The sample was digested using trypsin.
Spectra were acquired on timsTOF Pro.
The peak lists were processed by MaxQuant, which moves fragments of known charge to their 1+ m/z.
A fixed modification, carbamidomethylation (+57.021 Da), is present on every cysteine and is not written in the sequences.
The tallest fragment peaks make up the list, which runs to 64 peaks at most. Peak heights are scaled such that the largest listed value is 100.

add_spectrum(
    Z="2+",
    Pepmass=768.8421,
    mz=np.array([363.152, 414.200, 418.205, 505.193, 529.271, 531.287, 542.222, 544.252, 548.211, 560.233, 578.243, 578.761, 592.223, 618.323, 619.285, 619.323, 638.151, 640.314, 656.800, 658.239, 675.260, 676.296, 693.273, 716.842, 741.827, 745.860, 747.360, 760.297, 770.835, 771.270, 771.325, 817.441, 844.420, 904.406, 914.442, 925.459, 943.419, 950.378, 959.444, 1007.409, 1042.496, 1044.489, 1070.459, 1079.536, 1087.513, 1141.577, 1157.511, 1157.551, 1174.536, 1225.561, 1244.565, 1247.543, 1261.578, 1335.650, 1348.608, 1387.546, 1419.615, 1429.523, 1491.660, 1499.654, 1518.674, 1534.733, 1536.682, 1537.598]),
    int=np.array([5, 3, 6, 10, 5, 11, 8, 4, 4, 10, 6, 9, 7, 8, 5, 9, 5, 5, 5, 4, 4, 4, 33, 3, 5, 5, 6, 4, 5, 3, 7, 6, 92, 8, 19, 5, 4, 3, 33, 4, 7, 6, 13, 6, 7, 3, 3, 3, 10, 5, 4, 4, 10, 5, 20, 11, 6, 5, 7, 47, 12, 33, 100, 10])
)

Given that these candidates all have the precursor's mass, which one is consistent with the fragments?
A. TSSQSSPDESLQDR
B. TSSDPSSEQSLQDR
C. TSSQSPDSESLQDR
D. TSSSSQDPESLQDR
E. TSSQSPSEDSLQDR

D
Per candidate, the matched b and y ions number 9 for A, 6 for B, 7 for C, 15 for D and 6 for E.

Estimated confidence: confident, 99%
Labelled peaks:
418.205 y3
531.287 y4
618.323 y5
747.360 y6
844.420 y7
959.444 y8
1087.513 y9
544.252 y9++
1174.536 y10
1261.578 y11
1348.608 y12
363.152 b4
578.243 b6
693.273 b7
1247.543 b12
414.200 y7-NH3++
1157.511 y10-NH3
578.761 y10-H2O++
560.233 b6-H2O
675.260 b7-H2O
1536.682 prec